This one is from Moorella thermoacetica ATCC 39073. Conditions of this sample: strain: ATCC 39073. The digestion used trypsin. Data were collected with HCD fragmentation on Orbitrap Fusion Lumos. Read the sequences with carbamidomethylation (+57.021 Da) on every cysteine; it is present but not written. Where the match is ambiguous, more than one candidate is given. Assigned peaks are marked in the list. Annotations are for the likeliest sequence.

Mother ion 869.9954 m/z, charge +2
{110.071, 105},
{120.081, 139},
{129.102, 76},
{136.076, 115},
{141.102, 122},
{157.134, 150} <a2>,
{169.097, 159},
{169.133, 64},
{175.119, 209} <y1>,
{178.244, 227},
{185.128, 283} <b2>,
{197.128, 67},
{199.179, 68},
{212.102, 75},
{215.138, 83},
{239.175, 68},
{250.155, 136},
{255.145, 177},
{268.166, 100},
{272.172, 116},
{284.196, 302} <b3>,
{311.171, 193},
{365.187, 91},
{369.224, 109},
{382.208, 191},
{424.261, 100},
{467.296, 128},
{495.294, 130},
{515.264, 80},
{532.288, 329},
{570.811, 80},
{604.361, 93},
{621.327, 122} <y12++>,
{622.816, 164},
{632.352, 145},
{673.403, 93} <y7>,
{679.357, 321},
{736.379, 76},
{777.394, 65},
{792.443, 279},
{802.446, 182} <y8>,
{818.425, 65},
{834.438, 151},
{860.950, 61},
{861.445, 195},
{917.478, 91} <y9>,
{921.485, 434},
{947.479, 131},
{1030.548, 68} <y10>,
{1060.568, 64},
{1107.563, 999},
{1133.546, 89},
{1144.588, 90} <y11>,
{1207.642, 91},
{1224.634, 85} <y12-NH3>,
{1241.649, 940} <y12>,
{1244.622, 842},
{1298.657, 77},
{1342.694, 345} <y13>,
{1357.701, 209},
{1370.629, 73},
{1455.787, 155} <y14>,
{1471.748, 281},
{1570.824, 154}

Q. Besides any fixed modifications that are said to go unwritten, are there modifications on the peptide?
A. The answer is no.

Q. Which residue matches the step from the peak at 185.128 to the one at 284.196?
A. The difference is 99.068, which corresponds to valine (V), residue mass 99.068.

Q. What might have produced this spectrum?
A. ALVITPNLDEAGVLTGR (prob. 90%)